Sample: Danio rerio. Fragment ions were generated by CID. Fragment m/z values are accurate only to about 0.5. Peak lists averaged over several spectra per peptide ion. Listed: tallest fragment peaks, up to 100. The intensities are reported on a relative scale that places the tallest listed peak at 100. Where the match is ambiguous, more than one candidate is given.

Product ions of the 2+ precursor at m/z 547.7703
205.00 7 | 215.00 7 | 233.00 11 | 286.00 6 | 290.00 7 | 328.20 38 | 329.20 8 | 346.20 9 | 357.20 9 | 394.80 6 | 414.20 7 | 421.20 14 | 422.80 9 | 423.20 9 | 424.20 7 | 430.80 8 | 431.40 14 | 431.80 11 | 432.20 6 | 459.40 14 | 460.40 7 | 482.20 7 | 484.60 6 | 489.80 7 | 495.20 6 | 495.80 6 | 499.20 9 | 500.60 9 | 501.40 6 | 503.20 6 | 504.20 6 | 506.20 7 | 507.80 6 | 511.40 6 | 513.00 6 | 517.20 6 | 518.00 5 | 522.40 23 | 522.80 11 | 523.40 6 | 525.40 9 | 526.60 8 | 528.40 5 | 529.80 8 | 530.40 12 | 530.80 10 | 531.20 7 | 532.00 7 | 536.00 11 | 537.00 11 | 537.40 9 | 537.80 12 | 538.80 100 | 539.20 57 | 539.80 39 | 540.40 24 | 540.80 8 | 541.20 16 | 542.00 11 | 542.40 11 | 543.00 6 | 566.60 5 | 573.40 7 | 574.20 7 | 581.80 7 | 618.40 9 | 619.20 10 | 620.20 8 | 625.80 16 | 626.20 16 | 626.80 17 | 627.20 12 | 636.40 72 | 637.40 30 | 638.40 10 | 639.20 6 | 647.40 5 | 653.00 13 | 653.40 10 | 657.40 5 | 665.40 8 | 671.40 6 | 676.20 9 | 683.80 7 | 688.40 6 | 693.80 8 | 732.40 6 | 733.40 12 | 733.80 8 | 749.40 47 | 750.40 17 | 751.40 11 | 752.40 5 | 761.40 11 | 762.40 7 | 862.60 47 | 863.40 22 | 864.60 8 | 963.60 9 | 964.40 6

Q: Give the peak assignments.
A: b3-H2O+ 328.20, b3+ 346.20, y3+ 421.20, y7++ 431.80, b4+ 459.40, y4+ 522.40, precursor-H2O++ 538.80, b5+ 573.40, y5-H2O+ 618.40, y5+ 636.40, y5+ iso1 637.40, b6-NH3+ 657.40, y6-NH3+ 732.40, y6+ 749.40, y6+ iso1 750.40, y7+ 862.60, y7+ iso1 863.40, y8+ 963.60, y8+ iso1 964.40

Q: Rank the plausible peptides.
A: MTLLNTMDR [near certain, 99%]